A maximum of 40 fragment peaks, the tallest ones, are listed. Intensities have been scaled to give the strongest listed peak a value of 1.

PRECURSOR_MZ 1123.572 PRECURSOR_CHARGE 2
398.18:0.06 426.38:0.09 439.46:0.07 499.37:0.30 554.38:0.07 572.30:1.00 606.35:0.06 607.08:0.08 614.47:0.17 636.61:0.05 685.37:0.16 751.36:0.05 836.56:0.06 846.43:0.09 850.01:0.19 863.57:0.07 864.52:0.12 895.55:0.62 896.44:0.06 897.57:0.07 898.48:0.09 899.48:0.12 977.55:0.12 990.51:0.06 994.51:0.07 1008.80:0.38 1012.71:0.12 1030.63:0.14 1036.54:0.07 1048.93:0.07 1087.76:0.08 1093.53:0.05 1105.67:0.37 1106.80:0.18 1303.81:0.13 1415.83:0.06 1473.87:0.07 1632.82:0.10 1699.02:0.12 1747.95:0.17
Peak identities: y4 = 499.37; y5 = 614.47; y15++ = 850.01; y9 = 1012.71; y11 = 1303.81; y13 = 1473.87; b15 = 1632.82; y15 = 1699.02; b16 = 1747.95
Possible identities: {"MIDSTPQGLYQGEVIDPQVR": "90%"}
PTMs: none
Formula: C97H156N26O33S
Calculated mass: 2245.1049 Da
Bond coverage: 6 of 19
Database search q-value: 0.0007
Order taken from the database: M1-T5, P6-Q7, G8-L9, Y10-Q11, G12-I15, P17-R20

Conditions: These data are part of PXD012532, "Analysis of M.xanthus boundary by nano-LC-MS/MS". Organism: Myxococcus xanthus DK 1622. The sample: strain: DK1622; material: colony cells from interaction zone; medium: CTT agar (1.5%); pairing: wild type with wild type (non-boundary); genotype: wild type. Proteolytic enzyme: trypsin. Spectra were recorded on LTQ Orbitrap Velos using CID fragmentation. Low-resolution MS/MS; allow 0.5 m/z on fragment masses.